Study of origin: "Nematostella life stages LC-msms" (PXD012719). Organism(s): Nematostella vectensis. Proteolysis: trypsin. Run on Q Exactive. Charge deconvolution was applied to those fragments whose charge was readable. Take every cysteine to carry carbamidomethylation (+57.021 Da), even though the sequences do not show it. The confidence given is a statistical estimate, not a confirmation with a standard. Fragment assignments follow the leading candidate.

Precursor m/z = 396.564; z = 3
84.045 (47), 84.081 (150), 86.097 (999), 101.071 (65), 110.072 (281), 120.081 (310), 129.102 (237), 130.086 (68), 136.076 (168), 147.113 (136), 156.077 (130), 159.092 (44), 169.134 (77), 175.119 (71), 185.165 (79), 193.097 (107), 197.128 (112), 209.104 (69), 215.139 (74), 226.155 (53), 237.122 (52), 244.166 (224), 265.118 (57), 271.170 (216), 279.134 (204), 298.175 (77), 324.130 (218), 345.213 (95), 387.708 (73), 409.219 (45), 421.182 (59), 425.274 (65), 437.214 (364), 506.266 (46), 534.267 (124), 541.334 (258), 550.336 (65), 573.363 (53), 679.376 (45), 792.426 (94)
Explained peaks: 84.081 Imm-K-NH3, 86.097 Imm-L/I, 110.072 Imm-H, 129.102 y1-H2O, 130.086 y1-NH3, 147.113 y1, 169.134 int. PV-CO, 197.128 int. PV, 209.104 b2, 226.155 y2-H2O, 244.166 y2, 271.170 y5++, 298.175 int. PVT, 324.130 b3, 345.213 y3, 409.219 a4, 437.214 b4, 534.267 b5, 541.334 y5
Rank 1: AHDIPLPVTPK, firm
Modifications: none | Formula: C55H90N14O15 | Explained intensity: 67% | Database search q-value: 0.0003 | Source protein: Argininosuccinate synthase (NEMVEDRAFT_v1g173898, A7SSL8) | Residues: 169-179 | Species: Nematostella vectensis | Observed mass: 1186.670 Da | Stretches of unproven order: A1-H2, P7-V8